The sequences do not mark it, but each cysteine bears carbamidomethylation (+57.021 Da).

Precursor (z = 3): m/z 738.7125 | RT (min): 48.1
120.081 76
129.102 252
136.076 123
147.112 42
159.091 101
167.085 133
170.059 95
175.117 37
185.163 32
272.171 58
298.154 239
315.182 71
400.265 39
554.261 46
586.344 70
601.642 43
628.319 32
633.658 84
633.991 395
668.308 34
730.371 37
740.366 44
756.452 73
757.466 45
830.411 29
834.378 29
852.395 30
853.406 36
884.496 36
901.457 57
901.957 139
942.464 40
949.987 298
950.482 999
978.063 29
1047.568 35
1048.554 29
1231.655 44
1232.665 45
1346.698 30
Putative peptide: WKPPMIDNPSYQGIWKPR picked at isotope +1, probability 0.55; else WKPPMIDN(deam)PSYQGIWKPR, probability 0.20; else another sequence or form, probability 0.25
Either deamidation, or the instrument picked a heavier isotope.
Observed mass: 2213.116 Da (M+1 peak)
Matched peaks (top candidate): y_1 = 175.117 | y_2 = 272.171 | y_3 = 400.265 | y_4 = 586.344 | y_6 = 756.452 | y_7 = 884.496 | y_8 = 1047.568 | y_10 = 1231.655 | y_15++ = 901.457 | y_16++ = 949.987 | y_16+++ = 633.658 | b_2 = 315.182 | b_2-NH3 = 298.154 | internal PPMID = 554.261 | internal PPMIDN = 668.308 | imm. Y = 136.076 | imm. W = 159.091 | y_16+++ iso1 = 633.991 | y_15++ iso1 = 901.957 | y_16++ iso1 = 950.482 | y_10 iso1 = 1232.665

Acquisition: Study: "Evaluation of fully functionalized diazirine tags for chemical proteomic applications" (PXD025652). Source species: Homo sapiens. The proteins had been digested by trypsin. MS instrument: Orbitrap Fusion Lumos | fragmentation: HCD.